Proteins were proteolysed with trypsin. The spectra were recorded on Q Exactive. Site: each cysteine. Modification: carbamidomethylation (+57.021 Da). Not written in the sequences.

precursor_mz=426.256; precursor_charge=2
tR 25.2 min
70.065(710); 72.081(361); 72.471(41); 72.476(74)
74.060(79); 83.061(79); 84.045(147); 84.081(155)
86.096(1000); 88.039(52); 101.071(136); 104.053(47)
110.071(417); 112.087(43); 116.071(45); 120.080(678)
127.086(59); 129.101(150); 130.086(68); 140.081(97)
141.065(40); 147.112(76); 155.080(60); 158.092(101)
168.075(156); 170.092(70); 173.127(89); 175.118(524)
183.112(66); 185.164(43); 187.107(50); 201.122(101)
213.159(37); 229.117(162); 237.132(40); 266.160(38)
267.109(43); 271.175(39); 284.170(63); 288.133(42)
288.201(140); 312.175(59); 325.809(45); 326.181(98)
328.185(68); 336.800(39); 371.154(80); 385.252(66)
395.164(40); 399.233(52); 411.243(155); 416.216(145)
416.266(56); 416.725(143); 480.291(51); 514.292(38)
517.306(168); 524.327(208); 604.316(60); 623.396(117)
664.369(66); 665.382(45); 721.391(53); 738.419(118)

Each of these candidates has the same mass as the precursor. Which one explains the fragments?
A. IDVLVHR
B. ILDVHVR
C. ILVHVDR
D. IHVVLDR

A. Matched b and y ions stand at 8 for A, 3 for B, 2 for C and 2 for D.

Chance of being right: 99%
Fragment assignments: y1 (175.118), y2 (312.175), y3 (411.243), y4 (524.327), y5 (623.396), y6 (738.419), b2 (229.117), b3 (328.185), y1-NH3 (158.092), y6-NH3 (721.391), a2 (201.122), int. VL-CO (185.164), int. VL (213.159), int. VH (237.132), imm V (72.081), imm L/I (86.096), imm D (88.039), imm H (110.071), imm R-NH3 (112.087)